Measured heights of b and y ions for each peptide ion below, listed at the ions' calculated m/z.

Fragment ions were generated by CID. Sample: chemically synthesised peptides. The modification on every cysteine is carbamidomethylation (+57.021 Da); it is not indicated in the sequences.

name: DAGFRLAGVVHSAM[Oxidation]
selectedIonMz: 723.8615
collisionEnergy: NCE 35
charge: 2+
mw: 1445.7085
mzs: [237.090, 324.122, 391.161, 394.706, 444.240, 461.181, 493.775, 528.785, 547.262, 560.250, 562.304, 602.319, 605.820, 630.830, 641.339, 659.318, 660.346, 666.348, 716.340, 731.383, 787.377, 788.405, 887.473, 900.461, 986.542, 1123.601, 1210.633]
intensities: [2.11, 15.78, 2.11, 2.11, 4.21, 43.16, 3.16, 1.05, 5.26, 41.06, 43.16, 6.32, 82.13, 9.47, 57.91, 5.26, 13.68, 98.93, 32.64, 10.53, 5.26, 5.26, 67.38, 6.32, 100.00, 39.99, 3.16]
annotation: ["y2", "y3", "b4", "b8²⁺", "b9²⁺", "y4", "b10²⁺", "y10²⁺", "b5", "y5", "b11²⁺", "y11²⁺", "b12²⁺", "y12²⁺", "b13²⁺", "y6", "b6", "y13²⁺", "y7", "b7", "y8", "b8", "b9", "y9", "b10", "b11", "b12"]

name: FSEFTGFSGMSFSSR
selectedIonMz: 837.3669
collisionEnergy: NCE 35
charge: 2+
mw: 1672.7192
mzs: [262.151, 349.183, 364.150, 429.692, 496.251, 503.227, 511.219, 531.737, 582.261, 583.283, 612.266, 655.795, 669.288, 714.324, 720.317, 763.833, 771.345, 816.356, 858.377, 903.388, 960.410, 1005.446, 1062.467, 1091.450, 1163.515, 1178.482, 1310.583, 1325.551, 1412.583, 1439.626, 1499.615, 1526.658]
intensities: [3.00, 15.00, 9.00, 7.00, 18.01, 2.00, 10.00, 3.00, 4.00, 43.99, 10.00, 9.00, 12.00, 16.00, 16.00, 7.00, 68.99, 34.01, 91.99, 15.00, 4.00, 41.99, 100.00, 15.00, 60.99, 9.00, 24.00, 12.00, 4.00, 2.00, 3.00, 1.00]
annotation: ["y2", "y3", "b3", "y8²⁺", "y4", "y9²⁺", "b4", "y10²⁺", "y11²⁺", "y5", "b5", "y12²⁺", "b6", "y6", "y13²⁺", "y14²⁺", "y7", "b7", "y8", "b8", "b9", "y9", "y10", "b10", "y11", "b11", "y12", "b12", "b13", "y13", "b14", "y14"]

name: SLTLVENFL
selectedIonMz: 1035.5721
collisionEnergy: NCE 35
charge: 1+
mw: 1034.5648
mzs: [415.255, 514.324, 522.256, 621.324, 643.366, 734.408, 757.409, 835.456, 904.477]
intensities: [2.00, 8.00, 2.00, 6.00, 8.00, 4.00, 14.00, 11.00, 100.00]
annotation: ["b4", "b5", "y4", "y5", "b6", "y6", "b7", "y7", "b8"]